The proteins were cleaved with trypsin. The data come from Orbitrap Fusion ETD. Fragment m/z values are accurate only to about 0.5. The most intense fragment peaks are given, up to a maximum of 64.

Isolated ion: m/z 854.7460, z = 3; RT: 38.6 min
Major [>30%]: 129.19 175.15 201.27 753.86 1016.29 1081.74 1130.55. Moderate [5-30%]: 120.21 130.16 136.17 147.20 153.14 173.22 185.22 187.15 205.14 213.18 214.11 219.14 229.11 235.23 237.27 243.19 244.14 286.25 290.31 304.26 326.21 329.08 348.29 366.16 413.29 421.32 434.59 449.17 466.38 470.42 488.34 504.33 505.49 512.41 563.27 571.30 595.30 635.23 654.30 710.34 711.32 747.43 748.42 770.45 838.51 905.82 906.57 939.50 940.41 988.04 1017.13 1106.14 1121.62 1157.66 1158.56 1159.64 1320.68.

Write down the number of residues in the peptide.
The peptide has 23 residues.

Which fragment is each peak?
y1 +R = 175.15, y3 +YK = 466.38, y4 +E = 595.30, y5 +D = 710.34, y6 +K = 838.51, y7 +T = 939.50, y7^2 = 470.42, y9 +FA = 1157.66, y10 +Y = 1320.68, y18^2 = 1016.29, y19^2 +M = 1081.74, y20^3 +P = 753.86, b2 +FG = 205.14, b3 +V = 304.26, b4^2 +P = 201.27, b2-18 = 187.15, b6-18 = 571.30, a5 = 504.33, y2-17 or b3-18 = 286.25, imm. Y = 136.17

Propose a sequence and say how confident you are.
1. FGVPMGYGGPHAAYFATKDEYKR | high